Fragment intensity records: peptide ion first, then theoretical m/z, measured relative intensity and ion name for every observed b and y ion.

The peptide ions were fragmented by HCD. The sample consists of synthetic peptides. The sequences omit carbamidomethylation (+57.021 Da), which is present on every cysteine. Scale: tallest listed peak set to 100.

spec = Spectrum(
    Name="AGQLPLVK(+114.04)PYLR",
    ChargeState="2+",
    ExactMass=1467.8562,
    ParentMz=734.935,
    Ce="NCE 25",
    Mz=[129.07, 175.12, 257.12, 370.21, 467.26, 548.32, 550.33, 580.35, 606.88, 670.91, 679.41, 790.46, 889.53, 921.55, 1002.61, 1099.66, 1212.75],
    rel=[2, 2, 45, 18, 2, 15, 51, 2, 11, 1, 6, 16, 8, 7, 5, 100, 5],
    ion=["b2", "y1", "b3", "b4", "b5", "y4", "y8^2+", "b6", "y9^2+", "y10^2+", "b7", "y5", "y6", "b8", "y7", "y8", "y9"]
)

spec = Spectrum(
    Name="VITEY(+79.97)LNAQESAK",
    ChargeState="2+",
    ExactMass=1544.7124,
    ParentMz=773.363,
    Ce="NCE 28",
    Mz=[147.11, 213.16, 218.15, 305.18, 314.21, 434.22, 562.28, 616.76, 633.32, 667.29, 686.28, 723.83, 747.36, 860.45, 1103.48, 1232.52, 1333.57],
    rel=[16, 40, 3, 16, 14, 20, 21, 12, 26, 96, 4, 5, 52, 48, 66, 33, 100],
    ion=["y1", "b2", "y2", "y3", "b3", "y4", "y5", "y10^2+", "y6", "y11^2+", "b5", "y12^2+", "y7", "y8", "y9", "y10", "y11"]
)

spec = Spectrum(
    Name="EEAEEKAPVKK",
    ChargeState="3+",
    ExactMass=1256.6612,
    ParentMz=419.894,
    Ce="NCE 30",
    Mz=[147.11, 236.17, 259.09, 271.69, 275.21, 330.13, 335.73, 374.28, 400.26, 464.78, 471.33, 500.30, 542.37, 564.82, 670.46, 799.50],
    rel=[40, 27, 13, 4, 27, 12, 12, 15, 19, 23, 87, 100, 32, 9, 13, 8],
    ion=["y1", "y4^2+", "b2", "y5^2+", "y2", "b3", "y6^2+", "y3", "y7^2+", "y8^2+", "y4", "y9^2+", "y5", "y10^2+", "y6", "y7"]
)

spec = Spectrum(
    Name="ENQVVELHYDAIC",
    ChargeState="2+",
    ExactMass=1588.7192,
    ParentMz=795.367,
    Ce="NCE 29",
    Mz=[179.05, 244.09, 292.13, 363.17, 372.15, 471.22, 649.80, 778.32, 891.40, 949.47, 1020.45, 1112.54, 1119.51, 1218.58, 1227.56, 1298.60, 1346.64, 1411.69],
    rel=[100, 7, 21, 3, 31, 16, 6, 16, 10, 7, 19, 4, 47, 21, 5, 35, 5, 15],
    ion=["y1", "b2", "y2", "y3", "b3", "b4", "b11^2+", "y6", "y7", "b8", "y8", "b9", "y9", "y10", "b10", "b11", "y11", "b12"]
)

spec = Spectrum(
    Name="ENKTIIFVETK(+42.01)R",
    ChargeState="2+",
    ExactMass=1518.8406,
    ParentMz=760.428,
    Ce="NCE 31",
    Mz=[175.12, 244.09, 345.22, 372.19, 446.27, 473.24, 575.31, 586.32, 638.88, 674.38, 821.45, 934.54, 1047.62, 1148.67, 1276.76],
    rel=[11, 3, 2, 7, 13, 18, 16, 8, 12, 23, 79, 100, 63, 65, 4],
    ion=["y1", "b2", "y2", "b3", "y3", "b4", "y4", "b5", "y10^2+", "y5", "y6", "y7", "y8", "y9", "y10"]
)

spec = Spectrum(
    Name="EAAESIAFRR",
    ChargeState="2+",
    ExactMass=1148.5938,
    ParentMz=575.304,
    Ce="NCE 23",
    Mz=[175.12, 201.09, 272.12, 331.22, 375.22, 401.17, 439.75, 475.26, 510.78, 549.33, 601.28, 749.44, 975.49],
    rel=[53, 17, 6, 5, 76, 9, 7, 18, 100, 17, 6, 11, 46],
    ion=["y1", "b2", "b3", "y2", "y6^2+", "b4", "y7^2+", "y8^2+", "y9^2+", "y4", "b6", "y6", "b9"]
)

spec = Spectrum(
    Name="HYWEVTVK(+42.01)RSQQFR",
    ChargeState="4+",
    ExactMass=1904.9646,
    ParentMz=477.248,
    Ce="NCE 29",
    Mz=[175.12, 301.13, 322.19, 364.21, 397.89, 408.69, 411.22, 450.25, 487.21, 496.28, 545.81, 596.33, 616.25, 645.87, 665.34, 715.32],
    rel=[5, 13, 1, 2, 4, 2, 4, 1, 9, 43, 54, 100, 34, 12, 3, 10],
    ion=["y1", "b2", "y2", "y8^3+", "y9^3+", "b6^2+", "y6^2+", "y3", "b3", "y7^2+", "y8^2+", "y9^2+", "b4", "y10^2+", "y5", "b5"]
)

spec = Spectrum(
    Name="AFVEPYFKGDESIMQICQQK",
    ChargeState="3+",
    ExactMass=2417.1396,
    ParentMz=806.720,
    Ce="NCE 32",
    Mz=[147.11, 219.11, 275.17, 318.18, 402.71, 403.23, 447.22, 468.23, 563.26, 676.34, 782.88, 804.40, 854.41, 856.41, 935.44, 937.94, 986.47, 1048.53, 1050.99, 1100.52, 1135.56, 1264.60, 1370.63, 1379.63, 1436.65],
    rel=[7, 100, 7, 44, 2, 8, 17, 5, 54, 33, 10, 28, 3, 10, 52, 2, 55, 8, 8, 10, 6, 6, 6, 2, 15],
    ion=["y1", "b2", "y2", "b3", "y6^2+", "y3", "b4", "y7^2+", "y4", "y5", "y13^2+", "y6", "b7", "y14^2+", "y7", "y15^2+", "y16^2+", "y8", "y17^2+", "y18^2+", "y9", "y10", "b12", "y11", "y12"]
)

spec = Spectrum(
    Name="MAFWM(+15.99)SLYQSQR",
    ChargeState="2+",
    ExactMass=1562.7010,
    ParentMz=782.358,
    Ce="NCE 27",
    Mz=[175.12, 203.08, 303.18, 350.15, 390.21, 518.27, 536.23, 607.78, 681.33, 683.27, 716.84, 794.42, 881.45, 1028.48, 1214.56, 1361.63],
    rel=[6, 21, 5, 33, 24, 27, 11, 30, 80, 14, 3, 24, 100, 76, 35, 6],
    ion=["y1", "b2", "y2", "b3", "y3", "y4", "b4", "y9^2+", "y5", "b5", "y11^2+", "y6", "y7", "y8", "y9", "y10"]
)

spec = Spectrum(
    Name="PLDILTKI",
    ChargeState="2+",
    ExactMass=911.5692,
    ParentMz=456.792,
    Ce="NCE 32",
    Mz=[132.10, 211.14, 260.20, 326.17, 361.24, 391.24, 439.26, 474.33, 552.34, 587.41, 653.39, 702.44, 781.48, 815.52],
    rel=[13, 36, 50, 100, 40, 1, 49, 21, 18, 14, 8, 50, 2, 30],
    ion=["y1", "b2", "y2", "b3", "y3", "b7^2+", "b4", "y4", "b5", "y5", "b6", "y6", "b7", "y7"]
)